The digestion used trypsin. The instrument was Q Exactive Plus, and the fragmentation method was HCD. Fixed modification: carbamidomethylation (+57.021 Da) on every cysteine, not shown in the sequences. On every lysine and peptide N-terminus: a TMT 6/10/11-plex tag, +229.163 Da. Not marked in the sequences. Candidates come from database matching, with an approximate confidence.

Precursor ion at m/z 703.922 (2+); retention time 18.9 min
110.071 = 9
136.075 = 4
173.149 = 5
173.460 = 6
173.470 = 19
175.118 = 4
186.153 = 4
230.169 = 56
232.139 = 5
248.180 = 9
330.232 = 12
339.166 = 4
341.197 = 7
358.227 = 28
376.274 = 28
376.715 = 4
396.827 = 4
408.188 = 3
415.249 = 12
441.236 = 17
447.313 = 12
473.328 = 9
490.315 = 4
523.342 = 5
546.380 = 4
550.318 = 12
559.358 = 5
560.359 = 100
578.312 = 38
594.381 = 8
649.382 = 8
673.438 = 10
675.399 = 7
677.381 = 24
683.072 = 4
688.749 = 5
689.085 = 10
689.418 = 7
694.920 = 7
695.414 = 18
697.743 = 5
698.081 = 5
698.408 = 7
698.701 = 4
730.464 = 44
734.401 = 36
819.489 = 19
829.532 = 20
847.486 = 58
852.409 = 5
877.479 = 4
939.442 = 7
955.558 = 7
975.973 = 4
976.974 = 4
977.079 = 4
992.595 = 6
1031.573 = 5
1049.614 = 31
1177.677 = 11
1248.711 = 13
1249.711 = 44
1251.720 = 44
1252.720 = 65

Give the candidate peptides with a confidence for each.
  QGYVGLPSK | 99%

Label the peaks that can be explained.
| m/z | ion |
|---|---|
| 376.274 | y1 |
| 560.359 | y3 |
| 673.438 | y4 |
| 730.464 | y5 |
| 829.532 | y6 |
| 992.595 | y7 |
| 1049.614 | y8 |
| 358.227 | b1 |
| 415.249 | b2 |
| 578.312 | b3 |
| 677.381 | b4 |
| 734.401 | b5 |
| 847.486 | b6 |
| 1031.573 | b8 |
| 330.232 | a1 |
| 550.318 | a3 |
| 649.382 | a4 |
| 819.489 | a6 |
| 694.920 | parent-H2O^2+ |
| 695.414 | parent-NH3^2+ |
| 136.075 | imm Y |
| 230.169 | intact tag |

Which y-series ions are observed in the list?
y1, y3, y4, y5, y6, y7 and y8.

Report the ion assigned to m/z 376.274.
The peak at m/z 376.274 comes from y1, that is, the last residue (K), charge 1+.

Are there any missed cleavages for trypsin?
None present.

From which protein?
non-specific serine/threonine protein kinase (CTHT_0023350, G0S4S4, Chaetomium thermophilum), residues 80 to 88.